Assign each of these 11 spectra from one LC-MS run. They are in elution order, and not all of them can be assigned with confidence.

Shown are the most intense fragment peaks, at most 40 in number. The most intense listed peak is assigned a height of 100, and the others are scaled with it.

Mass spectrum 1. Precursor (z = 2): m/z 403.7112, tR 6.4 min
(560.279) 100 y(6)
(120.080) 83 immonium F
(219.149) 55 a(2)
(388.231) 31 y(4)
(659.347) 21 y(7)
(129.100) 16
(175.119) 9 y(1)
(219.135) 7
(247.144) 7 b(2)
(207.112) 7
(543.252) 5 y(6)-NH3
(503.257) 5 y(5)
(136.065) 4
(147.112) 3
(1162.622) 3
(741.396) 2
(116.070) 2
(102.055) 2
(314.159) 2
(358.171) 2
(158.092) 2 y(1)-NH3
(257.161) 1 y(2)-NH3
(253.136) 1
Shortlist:
#1 FVGDGGVR (prob. 95%)
Calculated mass: 805.4083 Da
Precursor mass error: -0.5 ppm
Matched intensity: 86%

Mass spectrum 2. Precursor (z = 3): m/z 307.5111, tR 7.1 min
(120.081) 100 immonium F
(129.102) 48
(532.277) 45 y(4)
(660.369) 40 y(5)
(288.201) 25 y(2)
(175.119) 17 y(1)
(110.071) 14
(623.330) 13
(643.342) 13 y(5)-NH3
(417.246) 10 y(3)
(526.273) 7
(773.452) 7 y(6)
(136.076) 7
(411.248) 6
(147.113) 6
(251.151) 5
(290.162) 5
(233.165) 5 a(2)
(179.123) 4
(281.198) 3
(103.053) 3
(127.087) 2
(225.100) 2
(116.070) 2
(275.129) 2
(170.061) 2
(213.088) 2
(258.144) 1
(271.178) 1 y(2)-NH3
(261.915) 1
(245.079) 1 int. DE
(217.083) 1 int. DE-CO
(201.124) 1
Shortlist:
#1 FIKDELR (prob. 99%)
Calculated mass: 919.5127 Da
Precursor mass error: -1.4 ppm
Matched intensity: 66%

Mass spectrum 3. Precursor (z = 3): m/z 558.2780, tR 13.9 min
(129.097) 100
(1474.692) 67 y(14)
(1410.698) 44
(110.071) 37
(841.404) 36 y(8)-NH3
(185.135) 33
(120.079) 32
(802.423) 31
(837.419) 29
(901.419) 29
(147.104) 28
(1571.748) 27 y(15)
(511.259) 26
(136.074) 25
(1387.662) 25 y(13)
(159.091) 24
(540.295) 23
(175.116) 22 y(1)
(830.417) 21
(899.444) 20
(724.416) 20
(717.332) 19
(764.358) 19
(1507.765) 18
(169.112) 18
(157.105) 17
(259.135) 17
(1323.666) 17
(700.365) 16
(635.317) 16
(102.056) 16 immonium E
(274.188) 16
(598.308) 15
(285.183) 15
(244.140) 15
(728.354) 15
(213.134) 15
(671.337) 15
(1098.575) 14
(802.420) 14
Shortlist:
#1 TPSQKGDTDAELSAPR (prob. 30%)

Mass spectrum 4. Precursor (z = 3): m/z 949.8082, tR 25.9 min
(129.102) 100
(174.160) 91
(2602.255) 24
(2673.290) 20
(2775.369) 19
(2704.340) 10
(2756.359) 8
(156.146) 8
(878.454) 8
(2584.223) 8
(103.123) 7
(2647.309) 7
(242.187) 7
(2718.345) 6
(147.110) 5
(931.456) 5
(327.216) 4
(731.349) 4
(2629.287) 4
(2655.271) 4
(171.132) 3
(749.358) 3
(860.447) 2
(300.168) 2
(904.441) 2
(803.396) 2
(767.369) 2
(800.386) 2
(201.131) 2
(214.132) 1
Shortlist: no confident match

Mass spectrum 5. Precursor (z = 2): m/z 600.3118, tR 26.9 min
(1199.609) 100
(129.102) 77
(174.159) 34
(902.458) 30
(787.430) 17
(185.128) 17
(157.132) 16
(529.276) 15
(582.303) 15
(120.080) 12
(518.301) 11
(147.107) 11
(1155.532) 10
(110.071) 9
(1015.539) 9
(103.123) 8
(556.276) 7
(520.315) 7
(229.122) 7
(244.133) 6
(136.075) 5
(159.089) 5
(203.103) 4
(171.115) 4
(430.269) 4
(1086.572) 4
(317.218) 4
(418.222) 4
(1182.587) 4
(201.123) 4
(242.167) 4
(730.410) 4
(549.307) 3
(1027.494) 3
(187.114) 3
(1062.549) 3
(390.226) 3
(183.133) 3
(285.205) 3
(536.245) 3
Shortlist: not identified

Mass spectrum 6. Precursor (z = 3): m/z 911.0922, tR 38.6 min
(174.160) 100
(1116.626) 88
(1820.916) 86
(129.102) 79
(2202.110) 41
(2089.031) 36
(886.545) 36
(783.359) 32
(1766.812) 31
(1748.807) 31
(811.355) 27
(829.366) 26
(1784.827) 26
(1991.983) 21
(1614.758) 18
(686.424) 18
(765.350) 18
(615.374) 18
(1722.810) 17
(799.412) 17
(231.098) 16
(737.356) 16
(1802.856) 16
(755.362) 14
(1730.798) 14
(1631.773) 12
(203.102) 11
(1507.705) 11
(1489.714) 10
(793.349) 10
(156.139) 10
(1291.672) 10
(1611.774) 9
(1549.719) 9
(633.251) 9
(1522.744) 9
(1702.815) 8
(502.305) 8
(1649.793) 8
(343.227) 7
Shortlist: no peptide assigned

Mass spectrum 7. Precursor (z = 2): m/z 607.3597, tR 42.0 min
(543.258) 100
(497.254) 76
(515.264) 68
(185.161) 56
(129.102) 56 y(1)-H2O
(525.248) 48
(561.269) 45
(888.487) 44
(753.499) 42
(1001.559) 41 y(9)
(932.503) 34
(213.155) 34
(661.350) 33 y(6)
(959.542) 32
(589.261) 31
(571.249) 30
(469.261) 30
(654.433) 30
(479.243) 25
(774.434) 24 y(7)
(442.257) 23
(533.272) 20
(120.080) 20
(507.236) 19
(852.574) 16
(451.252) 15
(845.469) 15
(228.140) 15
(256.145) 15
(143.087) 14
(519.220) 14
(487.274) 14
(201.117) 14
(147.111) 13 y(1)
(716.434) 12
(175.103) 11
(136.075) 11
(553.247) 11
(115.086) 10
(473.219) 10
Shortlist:
#1 LVLNLGESLQK (prob. 90%)
Calculated mass: 1212.7078 Da
Precursor mass error: -2.4 ppm
Matched intensity: 14%

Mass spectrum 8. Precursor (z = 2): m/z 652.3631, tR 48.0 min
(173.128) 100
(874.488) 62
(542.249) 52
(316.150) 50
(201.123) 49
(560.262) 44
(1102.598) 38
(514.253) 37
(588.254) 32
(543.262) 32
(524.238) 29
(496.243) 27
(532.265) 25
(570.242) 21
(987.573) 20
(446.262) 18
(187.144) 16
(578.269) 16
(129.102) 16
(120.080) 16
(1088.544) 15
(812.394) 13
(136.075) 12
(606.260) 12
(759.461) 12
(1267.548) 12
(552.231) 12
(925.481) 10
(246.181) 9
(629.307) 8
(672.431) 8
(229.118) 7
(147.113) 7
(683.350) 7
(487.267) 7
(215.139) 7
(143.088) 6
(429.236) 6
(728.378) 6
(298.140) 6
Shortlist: none found

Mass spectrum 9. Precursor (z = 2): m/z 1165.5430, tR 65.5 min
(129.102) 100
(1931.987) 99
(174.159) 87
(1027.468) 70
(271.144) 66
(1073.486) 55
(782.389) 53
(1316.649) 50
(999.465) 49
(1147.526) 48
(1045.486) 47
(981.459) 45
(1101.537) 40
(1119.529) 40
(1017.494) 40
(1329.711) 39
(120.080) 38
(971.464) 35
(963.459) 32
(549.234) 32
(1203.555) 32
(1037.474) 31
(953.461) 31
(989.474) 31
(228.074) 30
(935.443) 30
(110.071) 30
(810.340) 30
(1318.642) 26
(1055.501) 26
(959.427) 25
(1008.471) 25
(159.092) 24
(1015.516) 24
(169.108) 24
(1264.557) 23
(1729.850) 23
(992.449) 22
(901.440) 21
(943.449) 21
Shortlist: unassigned

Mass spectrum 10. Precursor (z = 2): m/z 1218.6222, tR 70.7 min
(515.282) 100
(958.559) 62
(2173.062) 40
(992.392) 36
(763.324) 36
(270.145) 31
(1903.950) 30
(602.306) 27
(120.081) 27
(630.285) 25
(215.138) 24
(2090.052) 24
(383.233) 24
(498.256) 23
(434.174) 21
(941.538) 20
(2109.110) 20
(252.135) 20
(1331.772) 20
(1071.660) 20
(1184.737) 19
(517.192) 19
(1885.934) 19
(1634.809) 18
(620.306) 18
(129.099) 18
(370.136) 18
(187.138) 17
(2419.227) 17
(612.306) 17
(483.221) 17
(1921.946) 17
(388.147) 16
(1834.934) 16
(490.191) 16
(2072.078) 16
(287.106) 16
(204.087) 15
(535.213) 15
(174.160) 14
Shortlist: none found

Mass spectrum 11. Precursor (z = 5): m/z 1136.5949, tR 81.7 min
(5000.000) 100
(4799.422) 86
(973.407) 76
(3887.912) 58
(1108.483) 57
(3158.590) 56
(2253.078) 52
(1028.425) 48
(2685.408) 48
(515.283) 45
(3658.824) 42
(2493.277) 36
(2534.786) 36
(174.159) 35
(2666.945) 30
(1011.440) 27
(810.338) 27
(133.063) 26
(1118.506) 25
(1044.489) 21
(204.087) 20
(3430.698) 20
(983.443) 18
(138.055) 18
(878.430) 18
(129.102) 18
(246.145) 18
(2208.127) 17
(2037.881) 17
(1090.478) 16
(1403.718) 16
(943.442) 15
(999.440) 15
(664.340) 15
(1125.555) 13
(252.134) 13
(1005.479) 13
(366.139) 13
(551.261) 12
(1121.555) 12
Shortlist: not identified

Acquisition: The enzyme used for digestion was trypsin.